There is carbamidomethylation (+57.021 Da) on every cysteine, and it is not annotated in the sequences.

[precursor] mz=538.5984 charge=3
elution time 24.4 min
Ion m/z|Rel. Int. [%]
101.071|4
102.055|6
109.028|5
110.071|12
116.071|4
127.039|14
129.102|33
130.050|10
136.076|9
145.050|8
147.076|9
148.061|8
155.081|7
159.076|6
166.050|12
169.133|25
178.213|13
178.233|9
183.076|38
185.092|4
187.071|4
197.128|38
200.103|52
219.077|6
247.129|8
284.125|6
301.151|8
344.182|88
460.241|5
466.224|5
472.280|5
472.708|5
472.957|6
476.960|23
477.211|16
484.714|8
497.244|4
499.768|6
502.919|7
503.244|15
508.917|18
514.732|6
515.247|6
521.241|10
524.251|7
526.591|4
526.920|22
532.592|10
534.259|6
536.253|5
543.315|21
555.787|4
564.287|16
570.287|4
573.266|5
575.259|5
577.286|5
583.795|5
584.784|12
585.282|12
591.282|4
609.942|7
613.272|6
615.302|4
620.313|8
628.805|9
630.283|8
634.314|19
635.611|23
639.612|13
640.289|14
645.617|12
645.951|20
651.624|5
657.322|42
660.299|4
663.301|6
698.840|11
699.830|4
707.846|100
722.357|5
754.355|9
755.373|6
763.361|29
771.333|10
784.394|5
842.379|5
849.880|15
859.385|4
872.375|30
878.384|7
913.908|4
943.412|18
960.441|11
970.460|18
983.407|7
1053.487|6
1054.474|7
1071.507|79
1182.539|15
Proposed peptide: AQTGEERSPDAKPVE (99%)
Calculated monoisotopic mass: 1612.7693 Da
Precursor mass error: +2.5 ppm
Matched intensity: 36%
Measured neutral mass: 1612.773 Da
Order taken from the database: A1-Q2, R7-S8, P9-D10
Fragment assignments:
| m/z | ion |
|---|---|
| 101.07 | imm. Q |
| 102.06 | imm. E |
| 130.05 | y1-H2O+ |
| 148.06 | y1+ |
| 183.08 | b2-NH3+ |
| 200.10 | b2+ |
| 247.13 | y2+ |
| 284.13 | b3-NH3+ |
| 301.15 | b3+ |
| 344.18 | y3+ |
| 472.28 | y4+ |
| 499.77 | y9++ |
| 532.59 | p-H2O+++ |
| 543.32 | y5+ |
| 564.29 | y10++ |
| 628.81 | y11++ |
| 657.32 | y12++ |
| 698.84 | y13-H2O++ |
| 707.85 | y13++ |
| 754.36 | b7-H2O+ |
| 763.36 | y14-NH3++ |
| 859.39 | b8+ |

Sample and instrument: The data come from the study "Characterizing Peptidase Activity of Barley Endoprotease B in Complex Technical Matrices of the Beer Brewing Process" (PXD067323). Species listed for the study: Hordeum vulgare subsp. vulgare and Komagataella phaffii. These are peptides measured without any protease digest. Instrument = Orbitrap Fusion Lumos; fragmentation = HCD.